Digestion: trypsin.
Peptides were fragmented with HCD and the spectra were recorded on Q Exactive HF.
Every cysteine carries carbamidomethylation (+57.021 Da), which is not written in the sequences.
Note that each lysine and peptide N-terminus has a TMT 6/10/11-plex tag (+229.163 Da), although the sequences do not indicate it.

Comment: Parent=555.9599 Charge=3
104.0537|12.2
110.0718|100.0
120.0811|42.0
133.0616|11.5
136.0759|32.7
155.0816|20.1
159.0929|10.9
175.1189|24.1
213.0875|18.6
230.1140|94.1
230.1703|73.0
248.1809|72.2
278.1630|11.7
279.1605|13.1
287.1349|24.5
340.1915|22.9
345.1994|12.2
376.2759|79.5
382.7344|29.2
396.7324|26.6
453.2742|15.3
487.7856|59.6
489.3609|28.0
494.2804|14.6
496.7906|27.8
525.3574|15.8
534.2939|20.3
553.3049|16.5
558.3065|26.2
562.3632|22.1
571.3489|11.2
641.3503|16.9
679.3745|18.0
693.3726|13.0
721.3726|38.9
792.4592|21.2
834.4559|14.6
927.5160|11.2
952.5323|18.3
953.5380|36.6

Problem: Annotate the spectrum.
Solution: 133.0616 -> y1 +N, 230.1140 -> y2 +P, 287.1349 -> y3 +G, 679.3745 -> b5, 340.1915 -> b5++, 792.4592 -> b6 +I, 396.7324 -> b6++, 453.2742 -> b7++ +L, 496.7906 -> b8++ +S, 213.0875 -> y2-NH3, 487.7856 -> b8-H2O++, 553.3049 -> b9-H2O++, 104.0537 -> imm(M), 110.0718 -> imm(H), 230.1703 -> cleaved tag

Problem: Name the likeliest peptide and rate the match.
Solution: HTGPGILSMANAGPN
Posterior probability: 99%

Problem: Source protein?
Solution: Peptidyl-prolyl cis-trans isomerase A (Ppia, P10111), residues 92 to 106; it is shared, with other genes numbering 4.

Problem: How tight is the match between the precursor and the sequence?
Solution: The error is +4.3 ppm, given a calculated m/z of 555.9575.

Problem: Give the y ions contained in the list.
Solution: y1, y2 and y3.

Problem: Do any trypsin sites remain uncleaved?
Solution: None.